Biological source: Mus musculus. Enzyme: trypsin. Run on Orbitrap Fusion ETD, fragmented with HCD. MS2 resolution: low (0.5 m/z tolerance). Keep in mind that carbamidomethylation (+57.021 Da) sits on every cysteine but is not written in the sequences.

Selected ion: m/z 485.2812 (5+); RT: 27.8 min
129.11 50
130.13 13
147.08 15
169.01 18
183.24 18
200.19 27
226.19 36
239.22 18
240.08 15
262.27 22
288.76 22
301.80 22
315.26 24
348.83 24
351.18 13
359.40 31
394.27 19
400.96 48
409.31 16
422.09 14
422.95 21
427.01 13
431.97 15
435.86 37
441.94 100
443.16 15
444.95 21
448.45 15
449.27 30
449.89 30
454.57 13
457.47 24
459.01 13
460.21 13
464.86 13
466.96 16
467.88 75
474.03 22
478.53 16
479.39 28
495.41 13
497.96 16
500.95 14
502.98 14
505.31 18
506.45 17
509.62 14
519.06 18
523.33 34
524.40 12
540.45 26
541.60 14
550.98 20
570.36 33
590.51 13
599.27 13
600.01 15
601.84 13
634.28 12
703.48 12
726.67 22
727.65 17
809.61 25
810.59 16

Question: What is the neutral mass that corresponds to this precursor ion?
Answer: Applying (m/z − 1.00728) × 5 yields 2421.370 Da.

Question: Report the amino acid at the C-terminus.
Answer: That is lysine (K).

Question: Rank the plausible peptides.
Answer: {"RAHGTPPPVSPKPPPPPTAPKPAK": "99%"}

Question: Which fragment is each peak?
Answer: {"y(1)": 147.08, "y(3)": 315.26, "y(5)": 540.45, "y(8)": 809.61, "b(3)^2": 183.24, "b(5)": 523.33, "b(7)^2": 359.40, "b(9)^2": 457.47, "b(13)^3": 441.94, "b(5)-H2O": 505.31, "a(1) or y(1)-H2O": 129.11, "a(2) or y(2)-H2O": 200.19, "b(5) M+1": 524.40, "y(8) M+1": 810.59}